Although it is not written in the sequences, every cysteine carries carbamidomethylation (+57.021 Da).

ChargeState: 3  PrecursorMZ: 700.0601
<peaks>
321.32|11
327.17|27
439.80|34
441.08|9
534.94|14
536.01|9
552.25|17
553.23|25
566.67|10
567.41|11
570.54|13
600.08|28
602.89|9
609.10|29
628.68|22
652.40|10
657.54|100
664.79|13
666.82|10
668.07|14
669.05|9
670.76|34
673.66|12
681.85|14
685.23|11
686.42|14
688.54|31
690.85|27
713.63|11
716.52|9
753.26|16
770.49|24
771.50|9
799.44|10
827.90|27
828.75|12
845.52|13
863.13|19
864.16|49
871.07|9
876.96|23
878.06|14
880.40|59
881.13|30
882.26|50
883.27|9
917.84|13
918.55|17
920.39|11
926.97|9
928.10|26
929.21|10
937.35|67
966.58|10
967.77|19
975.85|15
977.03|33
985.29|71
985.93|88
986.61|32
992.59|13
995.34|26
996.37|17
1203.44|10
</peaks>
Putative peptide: KPIAEEKVAHLESYGVTVK (confidence 99%)
Calculated monoisotopic mass: 2097.1470 Da
Error: +5.5 ppm
Source protein: 3-oxoacyl-[acyl-carrier-protein] reductase (C8U37_10975, A0A2T5IKF3)
Position in protein: 38-56
Species: Trichococcus patagoniensis
Observed mass: 2097.158 Da
Fragment annotation:
<peaks>
321.32|11 [b3-H2O]
327.17|27 [unknown]
439.80|34 [unknown]
441.08|9 [unknown]
534.94|14 [unknown]
536.01|9 [unknown]
552.25|17 [b10++]
553.23|25 [unknown]
566.67|10 [y10++]
567.41|11 [unknown]
570.54|13 [unknown]
600.08|28 [unknown]
602.89|9 [unknown]
609.10|29 [b11++]
628.68|22 [unknown]
652.40|10 [unknown]
657.54|100 [y18+++]
664.79|13 [unknown]
666.82|10 [unknown]
668.07|14 [unknown]
669.05|9 [unknown]
670.76|34 [unknown]
673.66|12 [b12++]
681.85|14 [unknown]
685.23|11 [unknown]
686.42|14 [unknown]
688.54|31 [unknown]
690.85|27 [unknown]
713.63|11 [unknown]
716.52|9 [unknown]
753.26|16 [y7]
770.49|24 [unknown]
771.50|9 [unknown]
799.44|10 [unknown]
827.90|27 [unknown]
828.75|12 [unknown]
845.52|13 [unknown]
863.13|19 [unknown]
864.16|49 [unknown]
871.07|9 [unknown]
876.96|23 [b16++]
878.06|14 [unknown]
880.40|59 [y16++]
881.13|30 [unknown]
882.26|50 [y8]
883.27|9 [y8 M+1]
917.84|13 [unknown]
918.55|17 [unknown]
920.39|11 [unknown]
926.97|9 [b17++]
928.10|26 [unknown]
929.21|10 [unknown]
937.35|67 [y17++]
966.58|10 [b9]
967.77|19 [unknown]
975.85|15 [unknown]
977.03|33 [unknown]
985.29|71 [unknown]
985.93|88 [y18++]
986.61|32 [unknown]
992.59|13 [unknown]
995.34|26 [unknown]
996.37|17 [unknown]
1203.44|10 [y11]
</peaks>

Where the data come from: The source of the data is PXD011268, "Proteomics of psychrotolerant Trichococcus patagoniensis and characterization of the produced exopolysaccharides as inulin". Source organism: Trichococcus patagoniensis. Experimental condition: strain: DSM 18806T; material: cells; treatment: growth at 0 °C; extract: French press lysate, in-gel tryptic digest; fraction: gel slice d. Digested with trypsin. Fragmentation was carried out by CID, with LTQ Orbitrap as the instrument. The fragment scans are low resolution (about ±0.5 m/z).